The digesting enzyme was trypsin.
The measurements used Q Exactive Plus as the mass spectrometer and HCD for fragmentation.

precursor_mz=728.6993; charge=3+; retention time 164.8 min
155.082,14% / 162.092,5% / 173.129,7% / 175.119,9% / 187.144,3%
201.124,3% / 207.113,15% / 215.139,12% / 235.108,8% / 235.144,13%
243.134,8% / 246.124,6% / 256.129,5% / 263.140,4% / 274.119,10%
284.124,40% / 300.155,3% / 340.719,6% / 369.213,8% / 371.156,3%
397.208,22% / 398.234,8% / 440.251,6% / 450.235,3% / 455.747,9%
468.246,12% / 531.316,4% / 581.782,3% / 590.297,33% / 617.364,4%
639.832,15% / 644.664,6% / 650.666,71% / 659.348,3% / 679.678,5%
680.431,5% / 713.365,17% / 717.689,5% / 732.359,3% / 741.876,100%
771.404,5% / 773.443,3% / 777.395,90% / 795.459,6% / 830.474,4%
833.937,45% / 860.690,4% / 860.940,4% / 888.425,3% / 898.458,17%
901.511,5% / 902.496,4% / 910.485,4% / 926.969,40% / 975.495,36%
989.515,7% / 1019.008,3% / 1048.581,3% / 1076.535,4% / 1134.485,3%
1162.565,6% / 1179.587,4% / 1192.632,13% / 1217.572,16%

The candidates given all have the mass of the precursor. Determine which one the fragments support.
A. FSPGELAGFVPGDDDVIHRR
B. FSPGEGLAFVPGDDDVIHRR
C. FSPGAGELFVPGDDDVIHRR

Option A.

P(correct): 99%
Marked peaks: y1 (175.119), y5 (680.431), y5(2+) (340.719), y6 (795.459), y6(2+) (398.234), y7 (910.485), y7(2+) (455.747), y10 (1179.587), y10(2+) (590.297), y11(2+) (639.832), y12(2+) (713.365), y13(2+) (741.876), y14(2+) (777.395), y15(2+) (833.937), y16(2+) (898.458), y17(2+) (926.969), y18(2+) (975.495), y18(3+) (650.666), y19(2+) (1019.008), y19(3+) (679.678), b2 (235.108), y10-17 (1162.565), y10-17(2+) (581.782), b9-18 (888.425), a2 (207.113), int. PG (155.082), int. EL-28 (215.139), int. EL (243.134), int. PGE (284.124), int. GEL (300.155), int. SPGE (371.156), int. PGEL (397.208), int. PGELA (468.246)